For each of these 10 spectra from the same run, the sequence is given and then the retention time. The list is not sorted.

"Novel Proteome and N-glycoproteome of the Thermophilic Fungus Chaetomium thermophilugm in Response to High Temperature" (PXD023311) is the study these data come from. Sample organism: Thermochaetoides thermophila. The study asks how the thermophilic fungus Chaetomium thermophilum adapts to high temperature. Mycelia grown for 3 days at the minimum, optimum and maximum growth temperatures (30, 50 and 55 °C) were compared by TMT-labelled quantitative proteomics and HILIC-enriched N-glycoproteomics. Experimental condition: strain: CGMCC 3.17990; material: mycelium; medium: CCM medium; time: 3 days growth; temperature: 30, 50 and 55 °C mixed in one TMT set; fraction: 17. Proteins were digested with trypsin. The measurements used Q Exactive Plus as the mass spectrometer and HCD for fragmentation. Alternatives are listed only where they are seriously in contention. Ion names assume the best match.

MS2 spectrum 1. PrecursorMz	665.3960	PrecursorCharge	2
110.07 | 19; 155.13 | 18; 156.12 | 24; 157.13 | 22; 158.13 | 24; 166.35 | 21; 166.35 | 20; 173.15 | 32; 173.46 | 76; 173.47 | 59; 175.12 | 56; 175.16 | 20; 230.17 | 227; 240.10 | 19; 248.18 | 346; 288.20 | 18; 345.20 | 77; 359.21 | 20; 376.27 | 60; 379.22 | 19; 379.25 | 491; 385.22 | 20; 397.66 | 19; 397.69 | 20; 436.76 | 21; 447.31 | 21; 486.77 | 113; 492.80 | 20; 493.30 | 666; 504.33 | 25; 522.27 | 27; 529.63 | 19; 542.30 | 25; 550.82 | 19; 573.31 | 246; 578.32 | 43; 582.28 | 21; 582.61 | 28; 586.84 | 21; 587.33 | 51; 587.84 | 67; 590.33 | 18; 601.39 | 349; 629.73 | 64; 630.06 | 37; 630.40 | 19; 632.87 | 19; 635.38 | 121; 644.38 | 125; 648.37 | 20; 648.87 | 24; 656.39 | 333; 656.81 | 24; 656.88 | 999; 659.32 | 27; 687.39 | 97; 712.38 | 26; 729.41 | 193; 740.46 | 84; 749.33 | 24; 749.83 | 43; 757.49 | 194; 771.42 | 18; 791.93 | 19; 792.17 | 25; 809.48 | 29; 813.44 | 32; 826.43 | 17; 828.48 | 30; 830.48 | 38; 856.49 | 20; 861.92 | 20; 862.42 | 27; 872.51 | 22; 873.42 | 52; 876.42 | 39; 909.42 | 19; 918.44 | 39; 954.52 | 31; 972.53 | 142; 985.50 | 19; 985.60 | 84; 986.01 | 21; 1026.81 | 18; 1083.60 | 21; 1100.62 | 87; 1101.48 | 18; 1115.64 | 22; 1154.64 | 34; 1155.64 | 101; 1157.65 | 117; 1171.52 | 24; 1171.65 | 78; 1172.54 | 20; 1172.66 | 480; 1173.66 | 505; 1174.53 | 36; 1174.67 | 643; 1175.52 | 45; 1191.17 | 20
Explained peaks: 376.27 is y1 +K(+229.16), 447.31 is y2 +A, 504.33 is y3 +G, 601.39 is y4 +P, 757.49 is y5 +R, 379.25 is y5^2, 872.51 is y6 +D, 436.76 is y6^2, 985.60 is y7 +L, 493.30 is y7^2, 345.20 is b1 +(+229.16)-D, 573.31 is b3 +LD, 729.41 is b4 +R, 954.52 is b7 +PGA, 740.46 is y5-NH3, 712.38 is b4-NH3, 656.39 is precursor-H2O^2, 656.88 is precursor-NH3^2, 385.22 is internal-LDR, 230.17 is tag ion
Candidate sequences: {"(+229.16)-DLDRPGAK(+229.16)": 0.99}
tR = 10.0 min

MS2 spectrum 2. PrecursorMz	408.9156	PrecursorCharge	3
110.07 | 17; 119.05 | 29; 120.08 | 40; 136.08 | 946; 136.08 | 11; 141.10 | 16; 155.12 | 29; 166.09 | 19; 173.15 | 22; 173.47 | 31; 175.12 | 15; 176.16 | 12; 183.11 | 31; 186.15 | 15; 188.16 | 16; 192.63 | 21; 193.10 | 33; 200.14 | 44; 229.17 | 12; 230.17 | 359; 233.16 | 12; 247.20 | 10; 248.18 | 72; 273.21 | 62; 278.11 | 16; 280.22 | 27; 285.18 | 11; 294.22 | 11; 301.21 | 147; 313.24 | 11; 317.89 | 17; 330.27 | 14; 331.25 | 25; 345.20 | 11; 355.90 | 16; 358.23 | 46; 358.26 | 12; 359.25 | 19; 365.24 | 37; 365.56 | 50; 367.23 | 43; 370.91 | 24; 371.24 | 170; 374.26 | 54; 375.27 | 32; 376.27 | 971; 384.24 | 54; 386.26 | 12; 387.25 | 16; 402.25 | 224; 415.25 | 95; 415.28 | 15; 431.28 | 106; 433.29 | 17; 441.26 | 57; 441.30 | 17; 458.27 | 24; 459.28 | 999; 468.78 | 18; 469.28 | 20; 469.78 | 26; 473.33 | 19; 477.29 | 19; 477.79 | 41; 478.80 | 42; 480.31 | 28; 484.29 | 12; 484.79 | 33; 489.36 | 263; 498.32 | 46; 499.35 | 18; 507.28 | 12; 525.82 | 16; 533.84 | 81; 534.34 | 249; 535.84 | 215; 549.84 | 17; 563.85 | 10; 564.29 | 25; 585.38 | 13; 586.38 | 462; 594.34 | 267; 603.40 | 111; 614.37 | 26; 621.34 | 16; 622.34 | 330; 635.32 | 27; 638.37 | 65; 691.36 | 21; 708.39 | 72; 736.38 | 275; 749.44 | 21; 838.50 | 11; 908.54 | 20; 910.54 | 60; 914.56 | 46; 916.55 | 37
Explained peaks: 376.27 is y1 +K(+229.16), 489.36 is y2 +L, 603.40 is y3 +N, 301.21 is b1 +(+229.16)-A, 402.25 is b2 +T, 459.28 is b3 +G, 622.34 is b4 +Y, 736.38 is b5 +N, 358.26 is y1-H2O, 359.25 is y1-NH3, 586.38 is y3-NH3, 749.44 is y4-NH3, 384.24 is b2-H2O, 441.26 is b3-H2O, 273.21 is a1, 374.26 is a2, 431.28 is a3, 594.34 is a4, 708.39 is a5, 278.11 is internal-YN, 136.08 is immonium Y, 230.17 is tag ion
Candidate sequences: {"(+229.16)-ATGYNLK(+229.16)": 0.98}
tR = 15.8 min

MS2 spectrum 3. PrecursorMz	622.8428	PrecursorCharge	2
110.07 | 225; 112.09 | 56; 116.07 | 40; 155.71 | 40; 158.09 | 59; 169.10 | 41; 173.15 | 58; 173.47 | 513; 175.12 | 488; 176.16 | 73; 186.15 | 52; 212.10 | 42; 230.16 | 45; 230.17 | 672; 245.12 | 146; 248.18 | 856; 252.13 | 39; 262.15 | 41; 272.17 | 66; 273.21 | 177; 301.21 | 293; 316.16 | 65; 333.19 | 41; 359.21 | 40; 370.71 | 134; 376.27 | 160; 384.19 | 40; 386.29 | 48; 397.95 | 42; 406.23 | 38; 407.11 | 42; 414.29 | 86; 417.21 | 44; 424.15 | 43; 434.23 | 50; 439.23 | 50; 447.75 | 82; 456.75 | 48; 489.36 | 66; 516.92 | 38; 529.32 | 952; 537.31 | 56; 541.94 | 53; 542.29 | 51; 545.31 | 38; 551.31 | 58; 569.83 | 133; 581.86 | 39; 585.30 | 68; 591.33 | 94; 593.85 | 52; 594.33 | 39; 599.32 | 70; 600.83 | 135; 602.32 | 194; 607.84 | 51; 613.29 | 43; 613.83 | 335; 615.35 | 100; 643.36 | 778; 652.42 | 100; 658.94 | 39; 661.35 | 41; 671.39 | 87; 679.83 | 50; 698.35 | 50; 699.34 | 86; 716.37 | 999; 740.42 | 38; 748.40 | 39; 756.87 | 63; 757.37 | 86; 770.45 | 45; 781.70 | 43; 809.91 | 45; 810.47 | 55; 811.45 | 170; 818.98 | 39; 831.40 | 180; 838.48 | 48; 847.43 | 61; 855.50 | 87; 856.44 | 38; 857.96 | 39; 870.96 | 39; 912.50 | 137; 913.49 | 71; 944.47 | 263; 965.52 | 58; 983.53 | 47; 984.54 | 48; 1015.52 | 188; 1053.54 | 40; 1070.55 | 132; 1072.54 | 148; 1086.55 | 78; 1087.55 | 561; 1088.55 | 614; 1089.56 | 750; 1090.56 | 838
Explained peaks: 175.12 is y1 +R, 262.15 is y2 +S, 333.19 is y3 +A, 434.23 is y4 +T, 602.32 is y6 +PA, 716.37 is y7 +N, 831.40 is y8 +D, 944.47 is y9 +L, 301.21 is b1 +(+229.16)-A, 414.29 is b2 +L, 529.32 is b3 +D, 643.36 is b4 +N, 740.42 is b5 +P, 811.45 is b6 +A, 912.50 is b7 +T, 983.53 is b8 +A, 1070.55 is b9 +S, 158.09 is y1-NH3, 245.12 is y2-NH3, 316.16 is y3-NH3, 417.21 is y4-NH3, 585.30 is y6-NH3, 698.35 is y7-H2O, 699.34 is y7-NH3, 965.52 is b8-H2O, 1053.54 is b9-NH3, 273.21 is a1, 386.29 is a2, 613.83 is precursor-H2O^2, 169.10 is internal-PA, 212.10 is internal-NP, 384.19 is internal-NPAT, 112.09 is immonium R-NH3, 230.17 is tag ion, 984.54 is b8 M+1
Candidate sequences: {"(+229.16)-ALDNPATASR": 0.99}
tR = 11.4 min

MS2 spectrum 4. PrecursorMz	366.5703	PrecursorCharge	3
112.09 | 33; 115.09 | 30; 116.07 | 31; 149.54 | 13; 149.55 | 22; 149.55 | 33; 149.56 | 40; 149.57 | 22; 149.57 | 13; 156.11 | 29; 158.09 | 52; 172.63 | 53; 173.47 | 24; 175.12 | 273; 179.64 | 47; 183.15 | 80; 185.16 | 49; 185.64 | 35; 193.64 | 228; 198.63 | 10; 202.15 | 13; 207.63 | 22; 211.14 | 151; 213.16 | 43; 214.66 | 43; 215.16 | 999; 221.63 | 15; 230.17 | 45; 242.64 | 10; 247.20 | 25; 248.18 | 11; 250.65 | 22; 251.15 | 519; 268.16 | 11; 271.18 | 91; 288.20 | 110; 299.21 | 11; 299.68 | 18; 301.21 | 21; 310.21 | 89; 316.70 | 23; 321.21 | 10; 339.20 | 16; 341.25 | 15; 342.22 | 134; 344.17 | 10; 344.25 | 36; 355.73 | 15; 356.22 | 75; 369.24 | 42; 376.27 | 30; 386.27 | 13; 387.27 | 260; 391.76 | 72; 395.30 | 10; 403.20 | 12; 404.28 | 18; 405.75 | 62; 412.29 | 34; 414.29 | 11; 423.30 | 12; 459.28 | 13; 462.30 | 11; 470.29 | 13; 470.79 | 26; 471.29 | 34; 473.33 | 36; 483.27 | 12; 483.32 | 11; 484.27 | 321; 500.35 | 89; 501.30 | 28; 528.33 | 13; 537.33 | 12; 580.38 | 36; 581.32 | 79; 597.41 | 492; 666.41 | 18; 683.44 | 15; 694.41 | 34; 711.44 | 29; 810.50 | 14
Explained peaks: 175.12 is y1 +R, 288.20 is y2 +L, 387.27 is y3 +V, 500.35 is y4 +L, 597.41 is y5 +P, 299.21 is y5^2, 386.27 is b1 +(+229.16)-R, 193.64 is b1^2, 501.30 is b2 +D, 251.15 is b2^2, 299.68 is b3^2 +P, 711.44 is b4 +L, 356.22 is b4^2, 810.50 is b5 +V, 405.75 is b5^2, 462.30 is b6^2 +L, 158.09 is y1-NH3, 271.18 is y2-NH3, 483.32 is y4-NH3, 580.38 is y5-NH3, 484.27 is b2-NH3, 242.64 is b2-NH3^2, 581.32 is b3-NH3, 694.41 is b4-NH3, 683.44 is a4, 183.15 is internal-PL-CO, 185.16 is internal-LV-CO, 211.14 is internal-PL, 213.16 is internal-LV, 310.21 is internal-PLV, 423.30 is internal-PLVL, 112.09 is immonium R-NH3, 230.17 is tag ion
Candidate sequences: {"(+229.16)-RDPLVLR": 0.99}
tR = 14.0 min

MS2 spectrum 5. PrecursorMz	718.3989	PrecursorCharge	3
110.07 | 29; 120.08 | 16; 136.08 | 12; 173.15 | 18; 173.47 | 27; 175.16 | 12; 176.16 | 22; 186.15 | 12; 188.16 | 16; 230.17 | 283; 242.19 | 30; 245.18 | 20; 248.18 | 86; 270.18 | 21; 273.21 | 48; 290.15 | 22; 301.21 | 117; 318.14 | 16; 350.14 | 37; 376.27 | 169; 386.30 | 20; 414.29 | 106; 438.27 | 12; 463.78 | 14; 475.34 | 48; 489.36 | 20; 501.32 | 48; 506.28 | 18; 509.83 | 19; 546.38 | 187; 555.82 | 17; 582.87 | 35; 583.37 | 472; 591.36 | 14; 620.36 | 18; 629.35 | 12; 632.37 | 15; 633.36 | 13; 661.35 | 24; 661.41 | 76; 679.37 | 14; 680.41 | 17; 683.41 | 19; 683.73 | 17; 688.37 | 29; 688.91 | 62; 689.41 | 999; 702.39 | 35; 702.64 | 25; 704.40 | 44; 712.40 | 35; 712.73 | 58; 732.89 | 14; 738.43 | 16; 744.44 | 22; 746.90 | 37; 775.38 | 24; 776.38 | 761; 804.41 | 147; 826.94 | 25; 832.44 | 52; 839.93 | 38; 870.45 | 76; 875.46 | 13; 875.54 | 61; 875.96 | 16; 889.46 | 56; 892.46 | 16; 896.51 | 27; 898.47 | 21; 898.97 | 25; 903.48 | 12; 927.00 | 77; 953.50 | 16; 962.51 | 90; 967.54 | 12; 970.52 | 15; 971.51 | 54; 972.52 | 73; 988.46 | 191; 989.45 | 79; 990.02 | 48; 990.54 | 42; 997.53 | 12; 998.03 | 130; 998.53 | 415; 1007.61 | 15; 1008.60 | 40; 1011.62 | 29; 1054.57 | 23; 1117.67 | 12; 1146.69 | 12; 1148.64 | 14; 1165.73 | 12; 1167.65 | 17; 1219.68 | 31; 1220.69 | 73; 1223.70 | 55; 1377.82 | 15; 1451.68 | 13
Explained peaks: 376.27 is y1 +K(+229.16), 475.34 is y2 +V, 546.38 is y3 +A, 661.41 is y4 +D, 509.83 is y5^2 +K(+229.16), 1165.73 is y6 +F, 583.37 is y6^2, 1377.82 is y8 +PD, 689.41 is y8^2, 826.94 is y10^2 +C(+57.02)D, 870.45 is y11^2 +S, 927.00 is y12^2 +L, 301.21 is b1 +(+229.16)-A, 414.29 is b2 +L, 501.32 is b3 +S, 661.35 is b4 +C(+57.02), 776.38 is b5 +D, 988.46 is b7 +PD, 746.90 is b9^2 +FK(+229.16), 804.41 is b10^2 +D, 839.93 is b11^2 +A, 889.46 is b12^2 +V, 632.37 is y7-NH3^2, 680.41 is y8-H2O^2, 273.21 is a1, 386.30 is a2, 633.36 is a4, 712.40 is precursor-H2O^3, 712.73 is precursor-NH3^3, 620.36 is internal-DFK(+229.16), 832.44 is internal-PDFK(+229.16)D, 903.48 is internal-PDFK(+229.16)DA, 120.08 is immonium F, 230.17 is tag ion
Candidate sequences: {"(+229.16)-ALSC(+57.02)DPDFK(+229.16)DAVK(+229.16)": 0.99}
tR = 20.8 min

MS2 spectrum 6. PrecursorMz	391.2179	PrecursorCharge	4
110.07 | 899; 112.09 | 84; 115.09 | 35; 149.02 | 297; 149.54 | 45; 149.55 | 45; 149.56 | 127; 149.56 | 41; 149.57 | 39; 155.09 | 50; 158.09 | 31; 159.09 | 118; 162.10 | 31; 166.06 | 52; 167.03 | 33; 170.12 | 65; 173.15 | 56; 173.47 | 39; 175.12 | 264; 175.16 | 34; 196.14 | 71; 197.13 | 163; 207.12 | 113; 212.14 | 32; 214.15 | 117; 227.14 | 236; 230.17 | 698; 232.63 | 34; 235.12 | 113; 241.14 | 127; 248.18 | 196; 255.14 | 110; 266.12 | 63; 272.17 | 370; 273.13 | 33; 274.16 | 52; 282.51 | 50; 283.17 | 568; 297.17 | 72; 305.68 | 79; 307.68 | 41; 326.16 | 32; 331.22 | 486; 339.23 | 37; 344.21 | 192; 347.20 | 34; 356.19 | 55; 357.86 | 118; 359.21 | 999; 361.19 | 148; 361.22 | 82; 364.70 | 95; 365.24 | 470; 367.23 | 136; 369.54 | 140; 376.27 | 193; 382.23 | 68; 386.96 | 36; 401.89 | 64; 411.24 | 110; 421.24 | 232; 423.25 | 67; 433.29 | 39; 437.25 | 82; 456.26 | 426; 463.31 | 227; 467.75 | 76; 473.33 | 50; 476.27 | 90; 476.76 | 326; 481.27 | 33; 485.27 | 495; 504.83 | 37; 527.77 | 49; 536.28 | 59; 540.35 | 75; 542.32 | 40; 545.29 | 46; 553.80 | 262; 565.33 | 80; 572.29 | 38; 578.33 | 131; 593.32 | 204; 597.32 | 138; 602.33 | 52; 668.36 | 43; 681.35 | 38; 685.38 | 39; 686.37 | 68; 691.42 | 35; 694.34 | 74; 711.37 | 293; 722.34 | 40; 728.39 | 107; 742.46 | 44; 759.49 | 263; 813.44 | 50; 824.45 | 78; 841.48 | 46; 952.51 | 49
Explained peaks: 175.12 is y1 +R, 272.17 is y2 +P, 307.68 is y4^2 +WR, 728.39 is y5 +N, 364.70 is y5^2, 841.48 is y6 +I, 421.24 is y6^2, 485.27 is y7^2 +Q, 553.80 is y8^2 +H, 369.54 is y8^3, 602.33 is y9^2 +P, 401.89 is y9^3, 359.21 is b1 +(+229.16)-E, 456.26 is b2 +P, 593.32 is b3 +H, 297.17 is b3^2, 361.19 is b4^2 +Q, 158.09 is y1-NH3, 255.14 is y2-NH3, 411.24 is y3-NH3, 597.32 is y4-NH3, 711.37 is y5-NH3, 356.19 is y5-NH3^2, 824.45 is y6-NH3, 952.51 is y7-NH3, 476.76 is y7-NH3^2, 545.29 is y8-NH3^2, 331.22 is a1, 565.33 is a3, 386.96 is precursor-NH3^4, 207.12 is internal-PH-CO, 235.12 is internal-PH, 266.12 is internal-HQ, 110.07 is immonium H, 112.09 is immonium R-NH3, 159.09 is immonium W, 230.17 is tag ion
Candidate sequences: {"(+229.16)-EPHQINWRPR": 0.99}
tR = 11.6 min

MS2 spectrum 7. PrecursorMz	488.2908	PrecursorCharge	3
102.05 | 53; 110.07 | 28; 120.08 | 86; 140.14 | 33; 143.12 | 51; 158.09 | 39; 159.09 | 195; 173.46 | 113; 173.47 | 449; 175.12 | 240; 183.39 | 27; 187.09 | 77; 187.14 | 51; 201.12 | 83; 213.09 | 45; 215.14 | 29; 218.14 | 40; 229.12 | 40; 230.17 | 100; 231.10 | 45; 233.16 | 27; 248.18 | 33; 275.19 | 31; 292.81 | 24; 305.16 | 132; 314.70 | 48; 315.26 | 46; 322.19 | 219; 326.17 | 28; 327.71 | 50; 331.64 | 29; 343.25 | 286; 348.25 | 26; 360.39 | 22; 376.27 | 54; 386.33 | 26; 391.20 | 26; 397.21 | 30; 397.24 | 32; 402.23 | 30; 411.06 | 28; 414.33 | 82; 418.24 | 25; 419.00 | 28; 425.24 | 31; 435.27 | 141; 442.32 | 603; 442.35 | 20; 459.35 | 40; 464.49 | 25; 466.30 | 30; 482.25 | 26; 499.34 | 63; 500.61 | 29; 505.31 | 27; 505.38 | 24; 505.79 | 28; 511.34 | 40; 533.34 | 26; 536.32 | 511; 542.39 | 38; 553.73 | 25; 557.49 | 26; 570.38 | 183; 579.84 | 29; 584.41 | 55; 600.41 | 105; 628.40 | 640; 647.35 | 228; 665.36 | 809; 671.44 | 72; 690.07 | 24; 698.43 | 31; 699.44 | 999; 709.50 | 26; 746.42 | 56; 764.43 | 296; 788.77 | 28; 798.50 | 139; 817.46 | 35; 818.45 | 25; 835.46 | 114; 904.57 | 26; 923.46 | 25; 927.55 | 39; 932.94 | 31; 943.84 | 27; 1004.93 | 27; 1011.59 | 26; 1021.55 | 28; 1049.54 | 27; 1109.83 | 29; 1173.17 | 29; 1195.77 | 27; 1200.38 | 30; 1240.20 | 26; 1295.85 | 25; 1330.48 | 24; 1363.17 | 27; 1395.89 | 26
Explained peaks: 175.12 is y1 +R, 322.19 is y2 +F, 435.27 is y3 +I, 218.14 is y3^2, 536.32 is y4 +T, 665.36 is y5 +E, 764.43 is y6 +V, 835.46 is y7 +A, 1021.55 is y8 +W, 343.25 is b1 +(+229.16)-L, 442.32 is b2 +V, 628.40 is b3 +W, 699.44 is b4 +A, 798.50 is b5 +V, 927.55 is b6 +E, 158.09 is y1-NH3, 305.16 is y2-NH3, 647.35 is y5-H2O, 746.42 is y6-H2O, 817.46 is y7-H2O, 315.26 is a1, 414.33 is a2, 600.41 is a3, 671.44 is a4, 187.14 is internal-TI-CO, 201.12 is internal-VE-CO, 213.09 is internal-ET-H2O, 215.14 is internal-TI, 229.12 is internal-VE, 231.10 is internal-ET, 102.05 is immonium E, 120.08 is immonium F, 159.09 is immonium W, 230.17 is tag ion
Candidate sequences: {"(+229.16)-LVWAVETIFR": 0.99}
tR = 36.8 min

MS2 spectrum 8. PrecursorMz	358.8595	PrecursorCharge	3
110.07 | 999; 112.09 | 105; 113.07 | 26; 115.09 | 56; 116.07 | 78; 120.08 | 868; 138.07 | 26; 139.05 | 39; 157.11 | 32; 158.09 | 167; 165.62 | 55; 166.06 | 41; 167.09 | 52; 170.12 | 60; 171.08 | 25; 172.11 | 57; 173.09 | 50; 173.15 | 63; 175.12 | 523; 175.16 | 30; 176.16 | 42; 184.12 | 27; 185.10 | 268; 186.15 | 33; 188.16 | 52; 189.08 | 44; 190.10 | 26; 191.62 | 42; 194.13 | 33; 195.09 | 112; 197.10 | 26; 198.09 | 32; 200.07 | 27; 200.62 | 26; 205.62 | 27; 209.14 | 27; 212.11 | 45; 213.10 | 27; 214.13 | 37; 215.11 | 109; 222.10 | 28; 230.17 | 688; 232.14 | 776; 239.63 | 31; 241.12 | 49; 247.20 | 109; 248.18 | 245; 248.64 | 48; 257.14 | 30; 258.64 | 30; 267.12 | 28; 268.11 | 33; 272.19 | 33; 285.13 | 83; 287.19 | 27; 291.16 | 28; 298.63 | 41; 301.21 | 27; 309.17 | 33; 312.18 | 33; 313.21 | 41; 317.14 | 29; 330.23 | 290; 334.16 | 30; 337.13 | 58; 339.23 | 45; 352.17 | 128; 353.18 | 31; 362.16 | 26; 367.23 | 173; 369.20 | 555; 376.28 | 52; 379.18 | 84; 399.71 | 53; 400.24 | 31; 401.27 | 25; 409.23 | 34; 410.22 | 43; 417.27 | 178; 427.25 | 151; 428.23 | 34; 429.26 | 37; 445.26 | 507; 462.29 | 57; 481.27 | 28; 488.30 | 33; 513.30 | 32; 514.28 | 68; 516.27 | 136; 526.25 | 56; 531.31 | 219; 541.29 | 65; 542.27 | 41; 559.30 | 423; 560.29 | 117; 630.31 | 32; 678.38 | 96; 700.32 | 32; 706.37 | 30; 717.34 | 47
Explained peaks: 175.12 is y1 +R, 232.14 is y2 +G, 369.20 is y3 +H, 185.10 is y3^2, 516.27 is y4 +F, 258.64 is y4^2, 630.31 is y5 +N, 717.34 is y6 +S, 445.26 is b2 +(+229.16)-QS, 559.30 is b3 +N, 706.37 is b4 +F, 157.11 is y1-H2O, 158.09 is y1-NH3, 214.13 is y2-H2O, 215.11 is y2-NH3, 352.17 is y3-NH3, 700.32 is y6-NH3, 427.25 is b2-H2O, 541.29 is b3-H2O, 542.27 is b3-NH3, 330.23 is a1, 417.27 is a2, 531.31 is a3, 678.38 is a4, 353.18 is precursor-NH3^3, 167.09 is internal-HG-CO, 195.09 is internal-HG, 257.14 is internal-FH-CO, 285.13 is internal-FH, 110.07 is immonium H, 112.09 is immonium R-NH3, 120.08 is immonium F, 230.17 is tag ion
Candidate sequences: {"(+229.16)-QSNFHGR": 0.99}
tR = 6.0 min

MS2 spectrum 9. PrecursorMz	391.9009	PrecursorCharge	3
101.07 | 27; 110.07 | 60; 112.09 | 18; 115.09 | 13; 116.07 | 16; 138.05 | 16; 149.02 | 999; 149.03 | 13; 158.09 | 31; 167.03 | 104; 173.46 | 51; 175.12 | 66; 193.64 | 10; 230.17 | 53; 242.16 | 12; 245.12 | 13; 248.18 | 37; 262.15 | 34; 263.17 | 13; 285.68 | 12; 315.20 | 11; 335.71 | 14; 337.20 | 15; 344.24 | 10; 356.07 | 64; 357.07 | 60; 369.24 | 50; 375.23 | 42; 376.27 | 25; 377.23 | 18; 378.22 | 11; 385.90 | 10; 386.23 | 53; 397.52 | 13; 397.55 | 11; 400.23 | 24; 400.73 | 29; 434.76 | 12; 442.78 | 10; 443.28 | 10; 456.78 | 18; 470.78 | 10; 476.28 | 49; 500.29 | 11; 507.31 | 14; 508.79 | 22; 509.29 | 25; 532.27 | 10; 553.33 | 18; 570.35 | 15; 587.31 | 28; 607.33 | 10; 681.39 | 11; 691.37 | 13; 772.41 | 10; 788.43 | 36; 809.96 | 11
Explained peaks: 175.12 is y1 +R, 262.15 is y2 +S, 375.23 is y3 +L, 476.28 is y4 +T, 691.37 is y6 +SQ, 788.43 is y7 +P, 193.64 is b1^2 +(+229.16)-R, 570.35 is b3 +PS, 285.68 is b3^2, 400.23 is b5^2 +QT, 456.78 is b6^2 +L, 500.29 is b7^2 +S, 158.09 is y1-NH3, 245.12 is y2-NH3, 587.31 is y5-NH3, 553.33 is b3-NH3, 681.39 is b4-NH3, 385.90 is precursor-H2O^3, 101.07 is immonium Q, 112.09 is immonium R-NH3, 230.17 is tag ion
Candidate sequences: {"(+229.16)-RPSQTLSR": 0.99}
tR = 6.7 min

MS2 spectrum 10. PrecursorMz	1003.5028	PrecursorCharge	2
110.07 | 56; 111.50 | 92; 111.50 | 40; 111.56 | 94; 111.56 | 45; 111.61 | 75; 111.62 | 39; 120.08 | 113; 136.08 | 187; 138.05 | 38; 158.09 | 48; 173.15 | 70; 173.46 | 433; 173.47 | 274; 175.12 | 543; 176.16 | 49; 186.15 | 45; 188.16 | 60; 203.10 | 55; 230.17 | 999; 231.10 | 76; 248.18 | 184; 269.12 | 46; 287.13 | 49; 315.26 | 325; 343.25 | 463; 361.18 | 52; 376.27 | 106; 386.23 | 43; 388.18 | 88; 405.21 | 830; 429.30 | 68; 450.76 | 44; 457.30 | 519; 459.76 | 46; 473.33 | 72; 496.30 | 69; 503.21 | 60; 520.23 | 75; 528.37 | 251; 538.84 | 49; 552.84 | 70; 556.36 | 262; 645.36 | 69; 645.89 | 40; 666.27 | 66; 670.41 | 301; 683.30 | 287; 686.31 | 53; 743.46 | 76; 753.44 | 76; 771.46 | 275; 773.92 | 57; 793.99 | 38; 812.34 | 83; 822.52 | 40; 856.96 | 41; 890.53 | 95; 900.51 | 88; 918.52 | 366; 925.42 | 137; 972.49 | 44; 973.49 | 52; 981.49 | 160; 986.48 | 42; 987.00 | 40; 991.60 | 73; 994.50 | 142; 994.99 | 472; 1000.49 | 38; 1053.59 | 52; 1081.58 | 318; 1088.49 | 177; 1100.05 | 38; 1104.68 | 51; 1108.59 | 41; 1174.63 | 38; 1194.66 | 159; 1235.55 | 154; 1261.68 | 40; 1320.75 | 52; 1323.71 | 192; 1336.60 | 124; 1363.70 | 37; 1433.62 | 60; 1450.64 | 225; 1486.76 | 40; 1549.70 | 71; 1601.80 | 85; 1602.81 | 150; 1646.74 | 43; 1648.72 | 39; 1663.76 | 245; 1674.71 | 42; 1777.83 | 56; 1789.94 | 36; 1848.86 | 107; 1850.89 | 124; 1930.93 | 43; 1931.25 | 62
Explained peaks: 175.12 is y1 +R, 405.21 is y3 +TE, 520.23 is y4 +D, 683.30 is y5 +Y, 812.34 is y6 +E, 925.42 is y7 +L, 1088.49 is y8 +Y, 1235.55 is y9 +F, 1336.60 is y10 +T, 1450.64 is y11 +N, 1549.70 is y12 +V, 1663.76 is y13 +N, 343.25 is b1 +(+229.16)-L, 457.30 is b2 +N, 556.36 is b3 +V, 670.41 is b4 +N, 771.46 is b5 +T, 918.52 is b6 +F, 1081.58 is b7 +Y, 1194.66 is b8 +L, 1323.71 is b9 +E, 1486.76 is b10 +Y, 1601.80 is b11 +D, 158.09 is y1-NH3, 287.13 is y2-NH3, 388.18 is y3-NH3, 503.21 is y4-NH3, 666.27 is y5-NH3, 1433.62 is y11-NH3, 753.44 is b5-H2O, 900.51 is b6-H2O, 315.26 is a1, 429.30 is a2, 528.37 is a3, 743.46 is a5, 890.53 is a6, 1053.59 is a7, 994.50 is precursor-H2O^2, 994.99 is precursor-NH3^2, 203.10 is internal-TE-CO, 231.10 is internal-TE, 120.08 is immonium F, 136.08 is immonium Y, 230.17 is tag ion, 1602.81 is b11 M+1
Candidate sequences: {"(+229.16)-LNVNTFYLEYDTER": 0.99}
tR = 29.6 min